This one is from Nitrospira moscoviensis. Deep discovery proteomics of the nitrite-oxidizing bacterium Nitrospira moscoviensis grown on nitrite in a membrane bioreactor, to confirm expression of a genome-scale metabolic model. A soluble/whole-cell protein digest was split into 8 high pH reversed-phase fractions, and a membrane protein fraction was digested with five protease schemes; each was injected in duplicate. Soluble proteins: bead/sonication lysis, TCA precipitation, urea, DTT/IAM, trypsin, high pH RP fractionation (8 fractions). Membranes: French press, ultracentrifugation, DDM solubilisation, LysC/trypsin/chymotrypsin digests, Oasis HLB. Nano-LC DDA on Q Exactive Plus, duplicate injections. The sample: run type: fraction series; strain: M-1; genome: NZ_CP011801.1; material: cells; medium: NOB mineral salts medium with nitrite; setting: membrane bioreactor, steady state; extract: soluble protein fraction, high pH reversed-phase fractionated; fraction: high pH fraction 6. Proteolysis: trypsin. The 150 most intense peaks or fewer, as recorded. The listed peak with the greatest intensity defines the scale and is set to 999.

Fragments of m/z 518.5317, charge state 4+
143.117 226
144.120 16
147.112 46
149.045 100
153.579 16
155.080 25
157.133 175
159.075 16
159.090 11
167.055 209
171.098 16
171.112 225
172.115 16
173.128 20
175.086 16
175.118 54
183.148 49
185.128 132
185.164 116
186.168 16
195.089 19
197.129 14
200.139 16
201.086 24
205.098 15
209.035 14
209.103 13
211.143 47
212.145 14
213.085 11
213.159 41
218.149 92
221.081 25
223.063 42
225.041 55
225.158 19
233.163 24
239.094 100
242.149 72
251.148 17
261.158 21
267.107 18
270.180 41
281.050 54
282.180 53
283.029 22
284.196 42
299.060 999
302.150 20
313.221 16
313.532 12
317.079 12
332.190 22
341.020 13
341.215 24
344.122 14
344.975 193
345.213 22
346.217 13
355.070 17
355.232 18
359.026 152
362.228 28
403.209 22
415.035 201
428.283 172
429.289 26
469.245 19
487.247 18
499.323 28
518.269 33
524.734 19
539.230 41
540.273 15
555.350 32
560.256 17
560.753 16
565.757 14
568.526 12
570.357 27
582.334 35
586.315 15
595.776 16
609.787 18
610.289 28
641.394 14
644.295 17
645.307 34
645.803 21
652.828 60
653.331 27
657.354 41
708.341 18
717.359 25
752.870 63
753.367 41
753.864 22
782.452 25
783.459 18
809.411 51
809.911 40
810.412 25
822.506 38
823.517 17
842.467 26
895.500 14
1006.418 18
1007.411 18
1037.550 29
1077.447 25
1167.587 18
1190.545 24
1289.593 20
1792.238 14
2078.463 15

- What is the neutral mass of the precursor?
  M = (m/z − 1.00728) × 4 = 2070.098 Da.

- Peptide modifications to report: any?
  Nope.

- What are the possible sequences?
  IAVAVLAEHMGHGGSAAAPLAK (0.99)

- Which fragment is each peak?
  y(1) = 147.112; a(2) = 157.133; b(2) = 185.128; y(2)-H2O = 200.139; y(2) = 218.149; b(3) = 284.196; y(3)-H2O = 313.221; b(4) = 355.232; y(4) = 428.283; y(4) M+1 = 429.289; y(5) = 499.323; y(6) = 570.357; y(7) = 641.394; y(14)^2+ = 652.828; y(14)^2+ M+1 = 653.331; y(15)-H2O^2+ = 708.341; y(15)^2+ = 717.359; y(16)^2+ = 752.870; y(16)^2+ M+1 = 753.367; y(16)^2+ M+2 = 753.864; y(17)^2+ = 809.411; y(17)^2+ M+1 = 809.911; y(17)^2+ M+2 = 810.412; y(10) = 842.467; y(13) = 1167.587

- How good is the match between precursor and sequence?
  Calc. m/z 518.5334, error -3.2 ppm.

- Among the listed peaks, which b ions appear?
  b2, b3 and b4.